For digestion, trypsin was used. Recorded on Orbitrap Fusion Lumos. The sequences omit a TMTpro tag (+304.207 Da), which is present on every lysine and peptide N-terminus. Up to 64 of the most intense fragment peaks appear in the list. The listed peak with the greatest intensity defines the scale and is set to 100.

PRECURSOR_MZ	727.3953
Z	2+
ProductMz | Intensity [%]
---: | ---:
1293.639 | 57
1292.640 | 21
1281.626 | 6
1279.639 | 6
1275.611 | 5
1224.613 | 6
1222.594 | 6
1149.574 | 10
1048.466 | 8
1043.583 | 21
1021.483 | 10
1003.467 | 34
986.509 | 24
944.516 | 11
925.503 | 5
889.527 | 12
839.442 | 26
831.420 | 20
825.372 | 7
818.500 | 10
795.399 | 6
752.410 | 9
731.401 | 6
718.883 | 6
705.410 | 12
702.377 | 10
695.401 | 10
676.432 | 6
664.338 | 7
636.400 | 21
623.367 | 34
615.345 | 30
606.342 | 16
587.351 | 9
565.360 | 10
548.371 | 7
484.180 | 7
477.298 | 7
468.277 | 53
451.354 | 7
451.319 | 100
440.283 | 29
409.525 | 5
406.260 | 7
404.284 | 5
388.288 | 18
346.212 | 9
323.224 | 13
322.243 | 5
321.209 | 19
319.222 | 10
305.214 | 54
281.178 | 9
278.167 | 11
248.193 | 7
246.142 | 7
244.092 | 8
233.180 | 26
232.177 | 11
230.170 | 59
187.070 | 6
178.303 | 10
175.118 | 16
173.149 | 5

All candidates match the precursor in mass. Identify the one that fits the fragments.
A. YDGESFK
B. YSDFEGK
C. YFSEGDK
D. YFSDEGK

Option C.

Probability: 0.99
Annotation: 451.319 is y1, 623.367 is y3, 752.410 is y4, 839.442 is y5, 986.509 is y6, 468.277 is b1, 615.345 is b2, 702.377 is b3, 831.420 is b4, 1003.467 is b6, 606.342 is y3-NH3, 440.283 is a1, 587.351 is a2, 718.883 is parent-NH3(2+), 305.214 is cleaved tag